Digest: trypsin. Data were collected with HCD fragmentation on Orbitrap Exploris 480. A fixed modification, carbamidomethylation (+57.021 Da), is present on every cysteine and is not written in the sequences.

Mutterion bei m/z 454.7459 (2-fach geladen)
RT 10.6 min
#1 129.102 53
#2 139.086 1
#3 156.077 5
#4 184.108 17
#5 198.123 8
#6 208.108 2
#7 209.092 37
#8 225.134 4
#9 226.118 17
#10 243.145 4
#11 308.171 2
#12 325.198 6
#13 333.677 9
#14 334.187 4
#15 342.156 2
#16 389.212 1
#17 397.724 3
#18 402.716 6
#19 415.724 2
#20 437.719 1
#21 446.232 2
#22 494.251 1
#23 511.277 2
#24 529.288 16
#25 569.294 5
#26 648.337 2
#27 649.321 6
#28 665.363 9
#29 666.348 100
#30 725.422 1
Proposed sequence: NKPARWH
Probability: 99%
Modified residues: none
Theoretical neutral mass: 907.4777 Da
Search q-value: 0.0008
Observed mass: 907.477 Da
Stretches of unproven order: A4-R5
Peaks accounted for: 156.077: y1, 225.134: b2-18, 226.118: b2-17, 243.145: b2, 325.198: PAR internal, 333.677: y5(2+), 342.156: y2, 389.212: y6-17(2+), 397.724: y6(2+), 446.232: p-17(2+), 511.277: PARW internal, 569.294: y4, 649.321: y5-17, 666.348: y5